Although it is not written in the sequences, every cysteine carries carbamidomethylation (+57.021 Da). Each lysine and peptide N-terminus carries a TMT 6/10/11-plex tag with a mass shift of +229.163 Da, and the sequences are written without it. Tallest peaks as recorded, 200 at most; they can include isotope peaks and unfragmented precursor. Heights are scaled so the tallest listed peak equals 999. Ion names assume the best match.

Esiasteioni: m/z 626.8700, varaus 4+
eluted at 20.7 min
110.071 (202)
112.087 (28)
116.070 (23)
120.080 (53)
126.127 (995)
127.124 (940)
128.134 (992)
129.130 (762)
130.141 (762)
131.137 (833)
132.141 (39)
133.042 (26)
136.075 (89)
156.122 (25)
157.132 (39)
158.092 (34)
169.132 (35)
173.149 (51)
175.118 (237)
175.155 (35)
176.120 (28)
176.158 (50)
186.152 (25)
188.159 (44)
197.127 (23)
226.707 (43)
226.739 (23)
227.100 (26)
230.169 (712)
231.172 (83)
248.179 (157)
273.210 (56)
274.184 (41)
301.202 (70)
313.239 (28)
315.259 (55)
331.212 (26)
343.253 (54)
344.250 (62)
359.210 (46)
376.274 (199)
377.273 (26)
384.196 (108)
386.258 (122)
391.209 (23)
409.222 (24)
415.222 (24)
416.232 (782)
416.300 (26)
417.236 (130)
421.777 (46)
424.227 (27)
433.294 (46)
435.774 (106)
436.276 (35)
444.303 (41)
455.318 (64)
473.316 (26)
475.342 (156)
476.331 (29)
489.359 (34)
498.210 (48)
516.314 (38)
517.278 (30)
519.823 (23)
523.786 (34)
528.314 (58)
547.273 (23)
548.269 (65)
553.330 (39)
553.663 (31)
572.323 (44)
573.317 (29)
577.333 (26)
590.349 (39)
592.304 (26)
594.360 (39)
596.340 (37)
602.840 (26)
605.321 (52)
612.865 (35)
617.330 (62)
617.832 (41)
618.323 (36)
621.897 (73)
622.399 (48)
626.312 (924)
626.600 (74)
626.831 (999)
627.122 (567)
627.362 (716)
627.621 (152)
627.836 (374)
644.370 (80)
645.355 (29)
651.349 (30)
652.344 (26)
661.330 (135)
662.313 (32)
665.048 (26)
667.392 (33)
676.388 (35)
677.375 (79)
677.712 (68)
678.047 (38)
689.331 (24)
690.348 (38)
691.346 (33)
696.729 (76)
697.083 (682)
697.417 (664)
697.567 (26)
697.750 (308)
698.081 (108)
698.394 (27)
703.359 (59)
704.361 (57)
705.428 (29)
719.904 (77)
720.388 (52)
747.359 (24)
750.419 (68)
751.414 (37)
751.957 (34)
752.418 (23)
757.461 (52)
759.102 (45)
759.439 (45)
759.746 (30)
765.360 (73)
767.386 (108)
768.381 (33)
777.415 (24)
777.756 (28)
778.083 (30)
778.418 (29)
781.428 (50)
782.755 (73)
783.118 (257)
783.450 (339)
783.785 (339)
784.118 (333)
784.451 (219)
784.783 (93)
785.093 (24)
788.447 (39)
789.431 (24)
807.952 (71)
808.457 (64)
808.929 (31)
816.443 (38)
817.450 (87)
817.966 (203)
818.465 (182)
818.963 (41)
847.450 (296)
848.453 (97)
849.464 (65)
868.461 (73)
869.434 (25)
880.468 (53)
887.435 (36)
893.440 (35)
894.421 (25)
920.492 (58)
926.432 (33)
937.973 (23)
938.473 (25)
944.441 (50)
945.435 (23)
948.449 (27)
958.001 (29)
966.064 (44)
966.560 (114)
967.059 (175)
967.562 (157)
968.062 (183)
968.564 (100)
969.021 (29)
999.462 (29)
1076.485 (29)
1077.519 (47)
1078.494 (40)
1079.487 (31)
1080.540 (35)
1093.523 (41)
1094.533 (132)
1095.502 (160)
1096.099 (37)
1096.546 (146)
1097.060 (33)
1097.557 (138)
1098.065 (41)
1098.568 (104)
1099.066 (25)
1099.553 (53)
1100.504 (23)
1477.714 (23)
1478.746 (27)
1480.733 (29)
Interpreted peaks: 376.274: y1 | 475.342: y2 | 847.450: y5 | 424.227: y5++ | 676.388: y7++ | 719.904: y8++ | 817.966: y10++ | 697.083: y12+++ | 301.202: b1 | 416.232: b2 | 435.774: b4++ | 677.375: b12+++ | 415.222: y5-H2O++ | 667.392: y7-H2O++ | 273.210: a1 | 120.080: Imm-F | 133.042: Imm-C(cam) | 230.169: whole tag | 126.127: reporter ion | 127.124: reporter ion | 128.134: reporter ion | 129.130: reporter ion | 130.141: reporter ion | 131.137: reporter ion | 132.141: reporter ion isotope | 231.172: whole tag isotope | 377.273: y1 isotope | 417.236: b2 isotope | 436.276: b4++ isotope | 677.712: b12+++ isotope | 678.047: b12+++ 2nd isotope | 697.417: y12+++ isotope | 697.750: y12+++ 2nd isotope | 698.081: y12+++ 3rd isotope | 818.465: y10++ isotope | 818.963: y10++ 2nd isotope | 848.453: y5 isotope | 849.464: y5 2nd isotope
Peptide call: ADPKPVSFKPCDVK
Posterior probability: 0.99
Chemical formula: C103[13C]16H194N22[15N]4O29S; Matched intensity: 45%; Bonds covered: 8 of 13; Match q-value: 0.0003; Protein's organism: Arabidopsis thaliana; Neutral mass: 2503.451 Da
Further peaks fit a co-eluting peptide: TM(ox)SAEPVAVVELPHR/3 at m/z 627.67, with 175.118: y1 | 409.222: y3 | 651.349: y5 | 750.419: y6 | 765.360: b5

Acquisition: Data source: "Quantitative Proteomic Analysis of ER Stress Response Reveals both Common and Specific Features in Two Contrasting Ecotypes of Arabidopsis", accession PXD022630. Organism(s): Arabidopsis thaliana. Sample conditions: material: whole seedlings. Protease used: trypsin. Instrument: Q Exactive (fragmentation by HCD).